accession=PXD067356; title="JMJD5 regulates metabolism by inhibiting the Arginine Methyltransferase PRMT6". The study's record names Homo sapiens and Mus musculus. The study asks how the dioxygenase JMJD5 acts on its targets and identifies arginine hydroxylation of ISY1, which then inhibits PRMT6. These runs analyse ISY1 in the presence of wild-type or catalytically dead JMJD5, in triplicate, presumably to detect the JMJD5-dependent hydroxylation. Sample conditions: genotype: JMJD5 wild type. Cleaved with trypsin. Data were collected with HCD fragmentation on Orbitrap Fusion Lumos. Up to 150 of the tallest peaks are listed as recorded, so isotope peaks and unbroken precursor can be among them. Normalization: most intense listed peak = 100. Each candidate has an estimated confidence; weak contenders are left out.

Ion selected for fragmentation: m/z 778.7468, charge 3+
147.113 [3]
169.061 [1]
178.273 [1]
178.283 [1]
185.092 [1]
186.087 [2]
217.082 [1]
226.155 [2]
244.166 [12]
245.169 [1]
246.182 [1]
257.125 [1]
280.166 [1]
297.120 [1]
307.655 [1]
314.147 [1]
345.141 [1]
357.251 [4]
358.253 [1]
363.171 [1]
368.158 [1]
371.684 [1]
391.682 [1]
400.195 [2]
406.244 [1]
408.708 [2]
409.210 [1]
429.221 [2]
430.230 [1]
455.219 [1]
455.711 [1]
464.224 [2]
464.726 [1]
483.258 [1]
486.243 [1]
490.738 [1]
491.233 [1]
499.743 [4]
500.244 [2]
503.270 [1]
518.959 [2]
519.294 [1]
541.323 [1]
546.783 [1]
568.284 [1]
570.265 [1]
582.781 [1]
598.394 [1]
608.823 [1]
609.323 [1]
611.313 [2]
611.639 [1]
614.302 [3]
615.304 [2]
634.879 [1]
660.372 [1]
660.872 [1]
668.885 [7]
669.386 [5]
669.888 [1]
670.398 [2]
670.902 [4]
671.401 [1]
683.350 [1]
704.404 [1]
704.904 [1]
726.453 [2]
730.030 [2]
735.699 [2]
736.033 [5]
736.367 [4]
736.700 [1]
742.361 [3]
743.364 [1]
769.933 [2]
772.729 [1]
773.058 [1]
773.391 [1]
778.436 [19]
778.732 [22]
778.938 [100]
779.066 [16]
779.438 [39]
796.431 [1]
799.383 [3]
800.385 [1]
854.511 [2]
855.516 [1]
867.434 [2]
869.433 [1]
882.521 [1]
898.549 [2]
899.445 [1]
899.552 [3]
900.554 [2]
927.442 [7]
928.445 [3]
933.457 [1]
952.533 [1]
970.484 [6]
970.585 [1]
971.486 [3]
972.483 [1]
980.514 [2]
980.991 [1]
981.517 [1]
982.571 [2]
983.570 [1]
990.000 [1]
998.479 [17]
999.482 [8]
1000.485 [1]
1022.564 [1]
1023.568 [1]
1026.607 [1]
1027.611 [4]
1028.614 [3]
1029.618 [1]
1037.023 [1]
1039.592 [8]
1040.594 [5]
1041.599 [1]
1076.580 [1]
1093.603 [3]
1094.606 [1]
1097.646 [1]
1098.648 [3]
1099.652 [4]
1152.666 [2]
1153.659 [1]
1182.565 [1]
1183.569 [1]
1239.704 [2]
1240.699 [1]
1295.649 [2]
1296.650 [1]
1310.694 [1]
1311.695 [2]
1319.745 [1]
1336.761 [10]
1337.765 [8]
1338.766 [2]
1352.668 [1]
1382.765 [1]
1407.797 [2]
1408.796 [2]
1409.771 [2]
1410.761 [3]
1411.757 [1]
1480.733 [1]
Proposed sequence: SRNAGQQGQAPSLGQQQQILPK
Confidence in the match: firm
Mods: none | Formula: C97H164N34O33 | Mass error: -0.6 ppm | Backbone bonds with an ion: 17 of 21 | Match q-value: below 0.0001 | Protein's organism: Homo sapiens | Order not shown by the fragments: S1-A4, Q18-I19
Peak annotations: 147.113: y1, 185.092: int(PS), 186.087: int(NA), 226.155: y2-H2O, 244.166: y2, 245.169: y2 isotope, 257.125: int(QQ), 307.655: b6^2+, 314.147: int(GQQ), 357.251: y3, 358.253: y3 isotope, 363.171: b7-NH3^2+, 371.684: b7^2+, 391.682: b8-NH3^2+, 400.195: b8^2+, 429.221: b4, 455.219: b9-H2O^2+, 455.711: b9-NH3^2+, 464.224: b9^2+, 464.726: b9^2+ isotope, 483.258: int(PSLGQ), 486.243: b5, 490.738: b10-H2O^2+, 491.233: b10-NH3^2+, 499.743: b10^2+, 500.244: b10^2+ isotope, 582.781: b12-H2O^2+, 598.394: y5, 611.313: int(PSLGQQ), 614.302: b6, 615.304: b6 isotope, 660.372: y12-NH3^2+, 660.872: y12-NH3^2+ isotope, 668.885: y12^2+, 669.386: y12^2+ isotope, 669.888: y12^2+ 2nd isotope, 704.404: y13^2+, 704.904: y13^2+ isotope, 726.453: y6, 742.361: b7, 743.364: b7 isotope, 799.383: b8, 800.385: b8 isotope, 854.511: y7, 855.516: y7 isotope, 899.445: a9, 927.442: b9, 928.445: b9 isotope, 970.484: a10, 971.486: a10 isotope, 972.483: a10 2nd isotope, 980.514: y19-NH3^2+, 980.991: b19-NH3^2+, 982.571: y8, 983.570: y8 isotope, 998.479: b10, 999.482: b10 isotope, 1000.485: b10 2nd isotope, 1022.564: y9-NH3, 1023.568: y9-NH3 isotope, 1039.592: y9, 1040.594: y9 isotope, 1041.599: y9 2nd isotope, 1152.666: y10, 1153.659: y10 isotope, 1182.565: b12, 1183.569: b12 isotope, 1239.704: y11, 1240.699: y11 isotope, 1295.649: b13, 1296.650: b13 isotope, 1319.745: y12-NH3, 1336.761: y12, 1337.765: y12 isotope, 1338.766: y12 2nd isotope, 1352.668: b14, 1407.797: y13, 1408.796: y13 isotope, 1480.733: b15